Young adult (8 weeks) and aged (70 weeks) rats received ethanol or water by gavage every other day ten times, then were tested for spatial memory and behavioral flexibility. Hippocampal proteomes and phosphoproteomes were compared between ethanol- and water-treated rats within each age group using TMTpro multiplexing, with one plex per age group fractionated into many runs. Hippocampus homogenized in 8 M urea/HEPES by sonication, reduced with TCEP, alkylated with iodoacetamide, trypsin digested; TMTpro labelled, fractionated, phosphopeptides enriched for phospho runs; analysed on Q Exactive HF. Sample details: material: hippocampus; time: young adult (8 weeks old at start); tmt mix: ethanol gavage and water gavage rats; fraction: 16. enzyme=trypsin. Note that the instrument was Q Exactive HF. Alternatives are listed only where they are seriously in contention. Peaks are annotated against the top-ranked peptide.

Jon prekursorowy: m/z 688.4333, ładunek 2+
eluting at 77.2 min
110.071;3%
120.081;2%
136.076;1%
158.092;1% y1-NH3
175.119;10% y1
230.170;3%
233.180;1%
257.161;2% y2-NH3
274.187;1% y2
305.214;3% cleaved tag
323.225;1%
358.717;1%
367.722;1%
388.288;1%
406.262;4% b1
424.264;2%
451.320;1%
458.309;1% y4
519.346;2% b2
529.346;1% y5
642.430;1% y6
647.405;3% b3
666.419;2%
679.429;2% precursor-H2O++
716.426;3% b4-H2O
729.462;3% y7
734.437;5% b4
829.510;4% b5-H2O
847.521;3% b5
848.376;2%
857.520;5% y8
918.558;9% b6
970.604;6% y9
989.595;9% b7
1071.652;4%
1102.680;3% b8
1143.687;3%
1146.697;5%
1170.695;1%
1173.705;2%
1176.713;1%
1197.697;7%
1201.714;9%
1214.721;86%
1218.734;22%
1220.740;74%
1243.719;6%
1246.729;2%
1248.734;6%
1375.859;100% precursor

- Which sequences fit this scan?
  #1 [TMTpro]-TIQSLAAIVR	99%

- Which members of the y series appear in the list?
  y1, y2, y4, y5, y6, y7, y8 and y9.

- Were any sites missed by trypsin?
  Missed cleavages: none.

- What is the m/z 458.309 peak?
  The peak at m/z 458.309 is the ion y4, which here means the last 4 residues (AIVR), charge 1+.

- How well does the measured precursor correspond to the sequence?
  The calculated value is m/z 688.4332, and the resulting error is +0.1 ppm.